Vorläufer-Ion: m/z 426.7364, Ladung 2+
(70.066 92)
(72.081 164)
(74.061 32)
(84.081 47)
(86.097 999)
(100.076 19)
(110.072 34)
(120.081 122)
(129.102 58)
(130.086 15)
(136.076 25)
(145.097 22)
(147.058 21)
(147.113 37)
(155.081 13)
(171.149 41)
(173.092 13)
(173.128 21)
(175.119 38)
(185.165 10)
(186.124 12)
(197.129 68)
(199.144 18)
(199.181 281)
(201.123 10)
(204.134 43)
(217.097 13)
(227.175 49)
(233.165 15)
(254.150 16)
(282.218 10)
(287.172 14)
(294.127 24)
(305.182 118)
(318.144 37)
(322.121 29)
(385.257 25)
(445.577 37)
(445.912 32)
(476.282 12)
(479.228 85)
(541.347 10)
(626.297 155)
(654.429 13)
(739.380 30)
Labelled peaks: {"74.061": "imm T", "84.081": "imm K-NH3", "86.097": "imm L/I", "120.081": "imm F", "129.102": "y1-H2O+", "130.086": "y1-NH3+", "147.113": "y1+", "186.124": "y2-H2O+", "199.181": "a2+", "204.134": "y2+", "227.175": "b2+", "287.172": "y3-H2O+", "294.127": "int(FC(+71.04)-CO)", "305.182": "y3+", "322.121": "int(FC(+71.04))", "479.228": "y4+", "626.297": "y5+", "739.380": "y6+"}
Rank 1: LLFC(+71.04)TGK (confidence 0.90)
Mods: propionamide on C4 | Backbone bonds with an ion: 6 of 6 | Precursor neutral mass: 851.458 Da | Order taken from the database: none

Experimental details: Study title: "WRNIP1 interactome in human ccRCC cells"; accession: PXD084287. The sample was taken from Homo sapiens. The sample: strain: 786-O; material: cell lysate immunoprecipitate; health: clear cell renal cell carcinoma; treatment: MG132; time: 6 h; extract: anti-WRNIP1 immunoprecipitation. The digesting enzyme was trypsin. Precursors were fragmented using HCD; instrument: Q Exactive HF.